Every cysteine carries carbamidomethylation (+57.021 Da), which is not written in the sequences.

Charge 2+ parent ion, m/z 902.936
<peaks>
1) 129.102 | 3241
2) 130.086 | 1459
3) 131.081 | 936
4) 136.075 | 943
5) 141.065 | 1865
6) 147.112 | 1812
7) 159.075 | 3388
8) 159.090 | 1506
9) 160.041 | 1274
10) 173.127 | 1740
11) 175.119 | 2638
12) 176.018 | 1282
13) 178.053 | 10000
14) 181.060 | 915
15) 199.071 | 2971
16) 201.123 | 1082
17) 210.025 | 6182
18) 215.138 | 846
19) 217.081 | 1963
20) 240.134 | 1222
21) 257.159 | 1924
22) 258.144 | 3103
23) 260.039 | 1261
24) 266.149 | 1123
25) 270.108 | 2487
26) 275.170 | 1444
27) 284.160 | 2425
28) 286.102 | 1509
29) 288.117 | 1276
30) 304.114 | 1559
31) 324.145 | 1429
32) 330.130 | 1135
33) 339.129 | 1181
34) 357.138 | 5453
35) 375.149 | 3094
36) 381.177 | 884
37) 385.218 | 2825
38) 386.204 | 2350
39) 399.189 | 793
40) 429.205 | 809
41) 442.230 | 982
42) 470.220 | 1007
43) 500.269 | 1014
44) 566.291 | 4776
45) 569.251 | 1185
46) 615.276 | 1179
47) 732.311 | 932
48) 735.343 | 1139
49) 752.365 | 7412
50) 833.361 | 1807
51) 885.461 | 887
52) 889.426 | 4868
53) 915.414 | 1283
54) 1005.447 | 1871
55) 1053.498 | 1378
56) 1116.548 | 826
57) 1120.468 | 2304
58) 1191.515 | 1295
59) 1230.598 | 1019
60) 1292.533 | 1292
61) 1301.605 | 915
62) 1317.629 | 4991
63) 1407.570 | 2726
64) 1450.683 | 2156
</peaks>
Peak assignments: 147.11 [y1 +K], 275.17 [y2 +Q], 566.29 [y4 +YQ], 752.37 [y5 +W], 889.43 [y6 +H], 1116.55 [y8 +NL], 1230.60 [y9 +N], 1317.63 [y10 +S], 159.08 [b2 +AS], 288.12 [b3 +Q(+0.98)], 375.15 [b4 +S], 1053.50 [b10], 129.10 [y1-H2O], 130.09 [y1-NH3], 257.16 [y2-H2O], 258.14 [y2-NH3], 385.22 [y3-H2O], 386.20 [y3-NH3], 735.34 [y5-NH3], 141.07 [b2-H2O], 270.11 [b3-H2O], 357.14 [b4-H2O], 470.22 [b5-H2O], 131.08 [a2], 173.13 [internal-SI-CO], 199.07 [internal-SQ(+0.98)-H2O], 201.12 [internal-SI], 217.08 [internal-SQ(+0.98)], 286.10 [internal-SQ(+0.98)S-H2O], 304.11 [internal-SQ(+0.98)S], 324.15 [internal-HW], 429.21 [internal-ISNN], 136.08 [immonium Y], 159.09 [immonium W]
First choice: ASQ(+0.98)SISNNLHWYQQK
P(correct): 99%
Elemental formula: C79H117N23O26
Theoretical neutral mass: 1803.8540 Da
Cleavages seen: 11 of 14
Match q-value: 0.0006
Order taken from the database: A1-S2, N8-L9, Y12-Q13

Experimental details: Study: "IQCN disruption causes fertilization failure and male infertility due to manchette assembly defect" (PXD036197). Origin (species): Mus musculus. Sample details: strain: C57BL/6J; material: testis; time: 8 weeks of age; extract: calmodulin immunoprecipitation eluate. Proteins were subjected to digestion with trypsin. Analysis was carried out on Q Exactive HF. Fragments with a clear isotope pattern were recalculated as singly charged ions.